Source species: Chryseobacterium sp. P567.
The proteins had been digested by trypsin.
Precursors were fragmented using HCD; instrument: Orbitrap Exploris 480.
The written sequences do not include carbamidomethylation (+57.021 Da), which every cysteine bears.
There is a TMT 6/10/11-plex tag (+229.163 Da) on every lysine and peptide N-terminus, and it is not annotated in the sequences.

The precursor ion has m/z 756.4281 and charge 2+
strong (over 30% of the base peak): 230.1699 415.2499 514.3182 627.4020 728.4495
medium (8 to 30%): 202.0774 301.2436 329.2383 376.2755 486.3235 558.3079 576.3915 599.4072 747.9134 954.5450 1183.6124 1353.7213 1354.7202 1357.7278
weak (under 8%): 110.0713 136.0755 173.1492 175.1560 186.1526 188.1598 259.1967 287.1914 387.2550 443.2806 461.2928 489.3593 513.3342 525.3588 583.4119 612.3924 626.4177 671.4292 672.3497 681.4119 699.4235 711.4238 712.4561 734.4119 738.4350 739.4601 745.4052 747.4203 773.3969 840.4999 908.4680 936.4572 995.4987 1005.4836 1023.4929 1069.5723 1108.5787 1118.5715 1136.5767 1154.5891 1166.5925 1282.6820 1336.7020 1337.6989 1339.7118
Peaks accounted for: 376.2755 [y1 +K], 489.3593 [y2 +L], 576.3915 [y3 +S], 739.4601 [y4 +Y], 840.4999 [y5 +T], 954.5450 [y6 +N], 1069.5723 [y7 +D], 1183.6124 [y8 +N], 329.2383 [b1 +V], 443.2806 [b2 +N], 558.3079 [b3 +D], 672.3497 [b4 +N], 773.3969 [b5 +T], 936.4572 [b6 +Y], 1023.4929 [b7 +S], 1136.5767 [b8 +L], 1166.5925 [y8-NH3], 1005.4836 [b7-H2O], 1118.5715 [b8-H2O], 301.2436 [a1], 745.4052 [a5], 908.4680 [a6], 995.4987 [a7], 1108.5787 [a8], 747.4203 [p-H2O^2+], 747.9134 [p-NH3^2+], 136.0755 [immonium Y], 230.1699 [intact tag]
Candidates:
* VNDNTYSLK [almost certain]
Mods: only the fixed ones
Molecular formula: C61[13C]8H112N14[15N]2O21
Error: +1.3 ppm
Precursor neutral mass: 1510.842 Da
Stretches of unproven order: none